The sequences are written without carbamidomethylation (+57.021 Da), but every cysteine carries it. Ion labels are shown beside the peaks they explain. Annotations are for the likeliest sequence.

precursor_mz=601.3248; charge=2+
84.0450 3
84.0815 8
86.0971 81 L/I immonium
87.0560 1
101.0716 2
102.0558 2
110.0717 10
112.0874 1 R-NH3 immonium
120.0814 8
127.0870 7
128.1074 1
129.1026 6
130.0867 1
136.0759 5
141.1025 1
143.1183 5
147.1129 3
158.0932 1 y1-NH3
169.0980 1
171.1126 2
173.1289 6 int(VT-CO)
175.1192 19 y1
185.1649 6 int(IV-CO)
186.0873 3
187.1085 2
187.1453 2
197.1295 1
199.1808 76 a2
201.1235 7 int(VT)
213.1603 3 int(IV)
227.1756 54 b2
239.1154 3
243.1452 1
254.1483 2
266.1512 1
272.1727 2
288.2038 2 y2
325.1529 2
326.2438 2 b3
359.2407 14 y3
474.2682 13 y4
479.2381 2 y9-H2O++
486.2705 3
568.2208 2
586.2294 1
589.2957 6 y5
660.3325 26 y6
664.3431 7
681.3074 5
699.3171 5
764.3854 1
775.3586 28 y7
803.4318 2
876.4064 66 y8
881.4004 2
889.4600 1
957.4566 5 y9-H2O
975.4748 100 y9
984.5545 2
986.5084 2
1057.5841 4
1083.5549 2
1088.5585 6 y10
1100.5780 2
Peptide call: IIVTDADDALR (confidence 99%)
Modifications: none | Theoretical neutral mass: 1200.6350 Da | Share of listed intensity explained: 81% | Cleavages seen: 10 of 10 | Order not shown by the fragments: none

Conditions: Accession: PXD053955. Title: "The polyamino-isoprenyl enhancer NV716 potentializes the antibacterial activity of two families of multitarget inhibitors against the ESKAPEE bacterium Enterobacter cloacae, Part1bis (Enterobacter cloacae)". The sample was obtained from Enterobacter cloacae. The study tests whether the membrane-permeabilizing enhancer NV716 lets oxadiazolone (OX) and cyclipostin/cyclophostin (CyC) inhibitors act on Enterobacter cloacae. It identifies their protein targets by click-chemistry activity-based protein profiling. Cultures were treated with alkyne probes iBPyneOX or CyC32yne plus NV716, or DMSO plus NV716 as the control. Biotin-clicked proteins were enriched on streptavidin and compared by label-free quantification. Sample conditions: strain: ATCC 23355; material: cell lysate; extract: streptavidin enrichment of click-labelled proteins. Proteins were digested with trypsin. Tandem mass spectra were obtained on Q Exactive Plus. Fragment m/z values are singly charged equivalents where a charge could be assigned, and as recorded otherwise.